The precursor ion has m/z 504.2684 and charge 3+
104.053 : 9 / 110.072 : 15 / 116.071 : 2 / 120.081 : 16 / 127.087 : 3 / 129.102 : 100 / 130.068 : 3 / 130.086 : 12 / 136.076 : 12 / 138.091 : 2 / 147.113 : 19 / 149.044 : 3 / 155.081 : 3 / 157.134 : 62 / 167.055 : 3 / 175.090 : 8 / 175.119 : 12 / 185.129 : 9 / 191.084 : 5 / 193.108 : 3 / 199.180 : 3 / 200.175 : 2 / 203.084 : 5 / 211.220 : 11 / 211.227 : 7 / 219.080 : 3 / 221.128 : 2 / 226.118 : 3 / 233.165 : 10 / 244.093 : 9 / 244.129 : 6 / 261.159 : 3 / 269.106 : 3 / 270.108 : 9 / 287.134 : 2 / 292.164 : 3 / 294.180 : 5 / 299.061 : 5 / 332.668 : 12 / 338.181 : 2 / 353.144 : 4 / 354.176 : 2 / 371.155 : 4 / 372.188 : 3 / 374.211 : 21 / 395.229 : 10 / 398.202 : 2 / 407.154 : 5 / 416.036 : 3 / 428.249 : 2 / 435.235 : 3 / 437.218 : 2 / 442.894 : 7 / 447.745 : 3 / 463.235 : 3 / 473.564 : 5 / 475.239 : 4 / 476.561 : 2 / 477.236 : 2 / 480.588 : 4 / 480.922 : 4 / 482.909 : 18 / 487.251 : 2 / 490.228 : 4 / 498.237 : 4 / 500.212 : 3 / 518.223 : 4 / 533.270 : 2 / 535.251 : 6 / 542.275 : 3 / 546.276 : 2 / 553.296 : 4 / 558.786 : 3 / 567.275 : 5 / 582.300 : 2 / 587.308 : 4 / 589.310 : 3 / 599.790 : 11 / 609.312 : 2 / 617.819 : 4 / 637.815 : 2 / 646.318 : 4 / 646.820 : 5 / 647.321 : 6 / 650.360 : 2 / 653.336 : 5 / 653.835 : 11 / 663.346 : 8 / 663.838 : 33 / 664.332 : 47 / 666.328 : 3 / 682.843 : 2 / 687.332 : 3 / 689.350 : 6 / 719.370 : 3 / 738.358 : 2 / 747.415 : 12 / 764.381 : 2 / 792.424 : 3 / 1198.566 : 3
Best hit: AIKDQYKPGDTFK
Match probability: 99%
Chemical formula: C69H107N17O21 | Theoretical neutral mass: 1509.7827 Da | Mass error: +0.4 ppm | Explained intensity: 57% | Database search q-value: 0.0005 | Protein: Probable tRNA sulfurtransferase (thiI, O34595) | Residues: 95-107 | Precursor neutral mass: 1509.783 Da
Fragment ions: 120.081 imm F; 129.102 y1-H2O; 130.086 y1-NH3; 136.076 imm Y; 147.113 y1; 157.134 a2; 185.129 b2; 270.108 int PGD; 294.180 y2; 332.668 y6++; 371.155 int PGDT; 372.188 int KDQ; 395.229 y3; 398.202 int KPGD; 407.154 int DQY; 428.249 b4; 442.894 y11+++; 480.588 y12+++; 480.922 y12+++ isotope; 518.223 int PGDTF; 533.270 y9-H2O++; 535.251 int KDQY; 542.275 y9++; 558.786 b10++; 567.275 y5; 599.790 y10++; 609.312 b11++; 646.318 y6-H2O; 663.838 y11++; 664.332 y6; 682.843 b12++; 719.370 b6; 792.424 y7; 1198.566 y10

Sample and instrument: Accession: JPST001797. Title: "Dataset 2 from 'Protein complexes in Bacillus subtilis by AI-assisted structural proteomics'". In terms of species, the sample is from Bacillus subtilis subsp. subtilis str. 168. Sample details: strain: 168; material: cell debris (insoluble fraction); treatment: in-cell crosslinking with DSSO; fraction: SCX 14. The protease used was trypsin. Instrument for these spectra: Q Exactive HF.